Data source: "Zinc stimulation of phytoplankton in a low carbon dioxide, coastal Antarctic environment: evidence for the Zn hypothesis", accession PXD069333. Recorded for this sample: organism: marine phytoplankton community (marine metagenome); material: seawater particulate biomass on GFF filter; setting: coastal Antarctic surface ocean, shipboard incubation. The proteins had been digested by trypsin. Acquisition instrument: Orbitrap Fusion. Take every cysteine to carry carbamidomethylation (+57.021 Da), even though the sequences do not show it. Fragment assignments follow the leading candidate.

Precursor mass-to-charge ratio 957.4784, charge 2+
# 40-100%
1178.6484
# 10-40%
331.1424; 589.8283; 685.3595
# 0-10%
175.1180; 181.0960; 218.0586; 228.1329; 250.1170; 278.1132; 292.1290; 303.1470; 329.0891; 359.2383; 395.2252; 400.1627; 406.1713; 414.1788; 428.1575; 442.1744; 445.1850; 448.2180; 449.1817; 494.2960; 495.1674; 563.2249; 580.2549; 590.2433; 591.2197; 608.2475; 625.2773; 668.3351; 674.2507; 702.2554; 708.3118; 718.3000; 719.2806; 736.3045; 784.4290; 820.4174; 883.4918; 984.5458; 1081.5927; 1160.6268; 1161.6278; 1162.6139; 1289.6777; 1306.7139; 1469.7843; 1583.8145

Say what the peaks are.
{"175.1180": "y1 +R", "359.2383": "y3 +LA", "685.3595": "y7", "784.4290": "y8 +V", "883.4918": "y9 +V", "984.5458": "y10 +T", "1081.5927": "y11 +P", "1178.6484": "y12 +P", "589.8283": "y12++", "1306.7139": "y13 +Q", "1583.8145": "y15 +NY", "218.0586": "b2 +CG", "331.1424": "b3 +I", "445.1850": "b4 +N", "608.2475": "b5 +Y", "736.3045": "b6 +Q", "668.3351": "y7-NH3", "1160.6268": "y12-H2O", "1161.6278": "y12-NH3", "1289.6777": "y13-NH3", "428.1575": "b4-NH3", "590.2433": "b5-H2O", "591.2197": "b5-NH3", "718.3000": "b6-H2O", "719.2806": "b6-NH3", "303.1470": "a3", "580.2549": "a5", "708.3118": "a6", "228.1329": "int IN", "250.1170": "int NY-CO", "278.1132": "int NY", "292.1290": "int YQ", "395.2252": "int PPTV", "406.1713": "int NYQ", "448.2180": "int GINY", "494.2960": "int PPTVV"}

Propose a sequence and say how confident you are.
CGINYQPPTVVPGGDLAR
Confidence: confident
Other possibilities: -

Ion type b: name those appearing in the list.
b2, b3, b4, b5 and b6.

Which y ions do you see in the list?
y1, y3, y7, y8, y9, y10, y11, y12, y13 and y15.

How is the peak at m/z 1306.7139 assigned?
The identity of the m/z 1306.7139 peak is y13: the last 13 residues (QPPTVVPGGDLAR), charge 1+.